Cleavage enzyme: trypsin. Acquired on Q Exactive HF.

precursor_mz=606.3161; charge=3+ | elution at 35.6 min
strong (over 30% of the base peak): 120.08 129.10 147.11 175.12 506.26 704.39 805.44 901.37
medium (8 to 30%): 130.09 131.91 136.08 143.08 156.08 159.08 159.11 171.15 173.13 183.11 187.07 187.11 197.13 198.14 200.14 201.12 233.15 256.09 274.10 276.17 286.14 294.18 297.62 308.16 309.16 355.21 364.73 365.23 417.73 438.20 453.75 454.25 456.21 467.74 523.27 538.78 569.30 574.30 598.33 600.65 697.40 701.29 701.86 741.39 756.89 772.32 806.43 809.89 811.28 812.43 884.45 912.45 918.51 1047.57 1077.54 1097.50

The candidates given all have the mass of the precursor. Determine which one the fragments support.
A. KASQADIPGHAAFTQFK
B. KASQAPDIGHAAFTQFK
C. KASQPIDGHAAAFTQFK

C; KASQPIDGHAAAFTQFK. Matched b and y ion counts: 8 for A, 8 for B and 10 for C.

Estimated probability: 99%
Peak identities: 147.11 is y1, 294.18 is y2, 741.39 is y6, 812.43 is y7, 1077.54 is y10, 701.86 is y13(2+), 200.14 is b2, 467.74 is b9(2+), 538.78 is b11(2+), 574.30 is b12(2+), 129.10 is y1-H2O, 130.09 is y1-NH3, 506.26 is y4-NH3, 756.89 is y14-H2O(2+), 183.11 is b2-NH3, 286.14 is IDG internal, 120.08 is immonium F